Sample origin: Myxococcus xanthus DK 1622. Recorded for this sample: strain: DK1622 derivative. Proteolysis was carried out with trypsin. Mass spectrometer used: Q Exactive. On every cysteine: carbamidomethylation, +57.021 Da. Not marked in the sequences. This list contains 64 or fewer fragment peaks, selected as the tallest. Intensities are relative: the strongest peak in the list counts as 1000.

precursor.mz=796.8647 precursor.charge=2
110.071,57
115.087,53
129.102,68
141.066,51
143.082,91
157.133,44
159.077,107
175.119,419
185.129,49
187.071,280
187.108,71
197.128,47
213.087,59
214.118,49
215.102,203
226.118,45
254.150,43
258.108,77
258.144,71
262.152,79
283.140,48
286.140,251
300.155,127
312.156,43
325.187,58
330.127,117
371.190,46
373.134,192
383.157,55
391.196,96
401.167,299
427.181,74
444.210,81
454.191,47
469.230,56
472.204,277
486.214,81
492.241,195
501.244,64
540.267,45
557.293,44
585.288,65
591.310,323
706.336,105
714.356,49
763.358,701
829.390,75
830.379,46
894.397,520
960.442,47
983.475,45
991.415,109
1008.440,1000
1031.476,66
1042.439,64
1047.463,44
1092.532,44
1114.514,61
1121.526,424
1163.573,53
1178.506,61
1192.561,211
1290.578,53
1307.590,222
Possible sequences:
* ADVDALNMGDVTTDR (prob. 99%)
Mods: none
Elemental formula: C63H105N19O27S
Monoisotopic mass: 1591.7148 Da
Error: +0.0 ppm
Share of listed intensity explained: 75%
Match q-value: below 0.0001
Protein's organism: Myxococcus xanthus
Neutral mass: 1591.715 Da
Annotated peaks: 1008.440 [y9], 763.358 [y7], 894.397 [y8], 1121.526 [y10], 175.119 [y1], 591.310 [y5], 401.167 [b4], 187.071 [b2], 472.204 [b5], 286.140 [b3], 1307.590 [y12], 1192.561 [y11], 215.102 [int(DV)], 492.241 [y4], 300.155 [int(DAL)], 330.127 [int(DVD)], 991.415 [y9-NH3], 159.077 [a2], 706.336 [y6], 391.196 [y3], 444.210 [a5], 187.108 [int(DV-CO)], 258.144 [a3], 585.288 [b6], 383.157 [b4-H2O], 185.129 [int(AL)], 454.191 [b5-H2O], 557.293 [a6], 157.133 [int(AL-CO)]